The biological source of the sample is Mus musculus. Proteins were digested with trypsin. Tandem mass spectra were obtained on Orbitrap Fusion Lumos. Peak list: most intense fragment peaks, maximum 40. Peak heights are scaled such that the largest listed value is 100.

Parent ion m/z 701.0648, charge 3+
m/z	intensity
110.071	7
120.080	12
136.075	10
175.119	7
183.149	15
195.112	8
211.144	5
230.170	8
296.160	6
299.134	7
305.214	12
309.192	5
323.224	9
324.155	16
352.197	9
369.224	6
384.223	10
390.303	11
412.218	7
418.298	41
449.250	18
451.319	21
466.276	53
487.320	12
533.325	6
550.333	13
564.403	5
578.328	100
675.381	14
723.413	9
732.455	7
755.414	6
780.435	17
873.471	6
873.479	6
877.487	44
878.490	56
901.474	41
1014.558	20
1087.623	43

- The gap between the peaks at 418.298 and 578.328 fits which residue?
  Measured gap 160.030 versus residue mass 160.031: a match to cysteine (C) with carbamidomethylation.

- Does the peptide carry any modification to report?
  Yes, as follows: a TMTpro tag on the N-terminus and carbamidomethylation on C2.

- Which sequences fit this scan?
  (+304.21)-LC(+57.02)PPELPIPGSGLPPPR
Certainty: 0.99
Lower-ranked matches: none close

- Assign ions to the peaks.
  y1 = 175.119; int LP-CO = 183.149; int PP = 195.112; int LP = 211.144; int PGSG = 299.134; whole tag = 305.214; int PPE = 324.155; y3-NH3 = 352.197; y3 = 369.224; a1 = 390.303; int PGSGL = 412.218; b1 = 418.298; y4-NH3 = 449.250; y4 = 466.276; a2 = 550.333; b2 = 578.328; b3 = 675.381; y7 = 723.413; y8 = 780.435; a5 = 873.479; y9 = 877.487; b5 = 901.474; b6 = 1014.558; y11 = 1087.623